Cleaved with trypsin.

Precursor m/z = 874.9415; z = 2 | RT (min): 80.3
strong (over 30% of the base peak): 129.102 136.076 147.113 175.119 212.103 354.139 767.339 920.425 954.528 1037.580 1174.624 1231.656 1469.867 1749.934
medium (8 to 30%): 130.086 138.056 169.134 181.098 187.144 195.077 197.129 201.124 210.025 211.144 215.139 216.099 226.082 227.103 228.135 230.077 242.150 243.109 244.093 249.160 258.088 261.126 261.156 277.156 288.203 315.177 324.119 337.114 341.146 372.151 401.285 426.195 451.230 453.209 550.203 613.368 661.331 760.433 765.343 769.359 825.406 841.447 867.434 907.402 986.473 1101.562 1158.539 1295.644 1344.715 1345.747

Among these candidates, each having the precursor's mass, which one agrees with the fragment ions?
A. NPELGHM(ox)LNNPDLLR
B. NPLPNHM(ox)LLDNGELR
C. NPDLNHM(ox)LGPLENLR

Final answer: A, NPELGHM(ox)LNNPDLLR.

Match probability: 0.99
Peaks accounted for: y11-CH4SO = 1231.656, y1 = 175.119, y8 = 954.528, y10-CH4SO = 1174.624, b2 = 212.103, y3 = 401.285, b3 = 341.146, y7 = 841.447, b3-NH3 = 324.119, y9 = 1101.562, y5 = 613.368, b2-NH3 = 195.077, y2 = 288.203, y11 = 1295.644